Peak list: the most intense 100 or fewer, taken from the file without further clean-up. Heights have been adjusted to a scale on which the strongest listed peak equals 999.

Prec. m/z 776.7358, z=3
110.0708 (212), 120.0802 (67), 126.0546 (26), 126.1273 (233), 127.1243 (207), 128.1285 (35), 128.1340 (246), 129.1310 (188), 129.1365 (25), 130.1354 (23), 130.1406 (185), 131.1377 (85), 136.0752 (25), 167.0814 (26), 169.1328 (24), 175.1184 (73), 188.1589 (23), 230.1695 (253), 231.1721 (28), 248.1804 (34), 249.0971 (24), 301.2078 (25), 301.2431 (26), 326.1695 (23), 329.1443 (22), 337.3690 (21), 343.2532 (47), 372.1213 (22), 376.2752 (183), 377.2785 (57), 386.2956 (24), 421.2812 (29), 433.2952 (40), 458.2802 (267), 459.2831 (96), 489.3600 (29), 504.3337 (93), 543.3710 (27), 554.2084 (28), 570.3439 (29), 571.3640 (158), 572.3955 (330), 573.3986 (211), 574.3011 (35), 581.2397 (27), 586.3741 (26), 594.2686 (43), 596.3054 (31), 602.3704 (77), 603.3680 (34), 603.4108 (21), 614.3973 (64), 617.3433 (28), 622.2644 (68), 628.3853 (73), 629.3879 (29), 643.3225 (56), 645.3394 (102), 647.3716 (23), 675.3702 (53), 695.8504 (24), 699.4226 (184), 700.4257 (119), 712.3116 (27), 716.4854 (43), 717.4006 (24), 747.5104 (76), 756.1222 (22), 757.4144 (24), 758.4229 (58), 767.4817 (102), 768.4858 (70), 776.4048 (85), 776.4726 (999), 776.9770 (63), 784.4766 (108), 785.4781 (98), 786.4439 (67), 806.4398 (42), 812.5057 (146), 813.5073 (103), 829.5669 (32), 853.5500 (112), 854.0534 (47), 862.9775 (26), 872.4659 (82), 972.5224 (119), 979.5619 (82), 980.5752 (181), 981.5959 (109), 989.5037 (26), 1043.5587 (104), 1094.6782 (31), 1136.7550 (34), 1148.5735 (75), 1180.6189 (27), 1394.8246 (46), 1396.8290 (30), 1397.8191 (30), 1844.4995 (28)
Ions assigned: 175.1184 y1 +R, 614.3973 y6, 786.4439 y8 +GD, 972.5224 y9 +W, 1043.5587 y10 +A, 1180.6189 y11 +H, 574.3011 b4, 645.3394 b5 +A, 758.4229 b6 +I, 872.4659 b7 +N, 1148.5735 b9 +FE, 643.3225 b10(2+) +H, 617.3433 a5, 329.1443 internal GDGV, 110.0708 immonium H, 120.0802 immonium F, 230.1695 intact tag, 126.1273 reporter, 127.1243 reporter, 128.1285 reporter, 128.1340 reporter, 129.1310 reporter, 129.1365 reporter, 130.1354 reporter, 130.1406 reporter, 131.1377 reporter, 231.1721 intact tag 13C
Top candidate: [TMT6plex]-DGTAAINFEHAWGDGVAVLR, probability 0.99
Modifications: a TMT 6/10/11-plex tag on the N-terminus
Elemental formula: C101[13C]4H159N28[15N]O31
Precursor mass error: -0.2 ppm
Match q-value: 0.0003
Source protein: Carnitine O-palmitoyltransferase 2, mitochondrial (CPT2, A0ABI7ZFI8)
Taxon: Felis catus
Neutral mass: 2327.186 Da

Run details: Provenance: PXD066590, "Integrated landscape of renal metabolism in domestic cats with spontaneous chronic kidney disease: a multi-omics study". The sample was sourced from Felis catus. The sample was digested using trypsin. The peptides were measured on Orbitrap Fusion Lumos.